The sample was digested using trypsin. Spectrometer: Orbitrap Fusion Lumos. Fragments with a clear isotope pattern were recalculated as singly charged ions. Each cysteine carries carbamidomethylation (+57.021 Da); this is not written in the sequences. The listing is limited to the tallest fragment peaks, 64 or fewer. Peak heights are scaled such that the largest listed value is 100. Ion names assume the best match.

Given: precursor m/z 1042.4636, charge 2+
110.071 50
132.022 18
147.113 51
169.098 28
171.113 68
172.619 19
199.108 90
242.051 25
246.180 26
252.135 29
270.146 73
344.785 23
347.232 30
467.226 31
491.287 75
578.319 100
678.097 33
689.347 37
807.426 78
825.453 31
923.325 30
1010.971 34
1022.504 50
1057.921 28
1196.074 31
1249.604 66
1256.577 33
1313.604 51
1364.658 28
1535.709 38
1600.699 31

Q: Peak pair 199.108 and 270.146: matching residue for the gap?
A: They sit 71.038 apart, and that matches alanine (A) (residue mass 71.037).

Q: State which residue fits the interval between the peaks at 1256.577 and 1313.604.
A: Subtraction gives 57.027, which matches the residue mass of glycine (G) (57.021).

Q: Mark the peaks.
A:
147.113: y1 +K
246.180: y2 +V
347.232: y3 +T
491.287: y5 +GS
578.319: y6 +S
807.426: y8 +TQ
1022.504: y10 +SQ
1256.577: y12 +SM(ox)
1313.604: y13 +G
199.108: b2 +TP
270.146: b3 +A
689.347: y7-NH3
1249.604: y13-CH4SO
252.135: b3-H2O
467.226: b6-H2O
171.113: a2
169.098: internal-PA

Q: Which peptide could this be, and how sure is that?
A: TPASGANGDGSM(ox)SQTQSGSTVK
Confidence in the match: 0.99
Runners-up: none close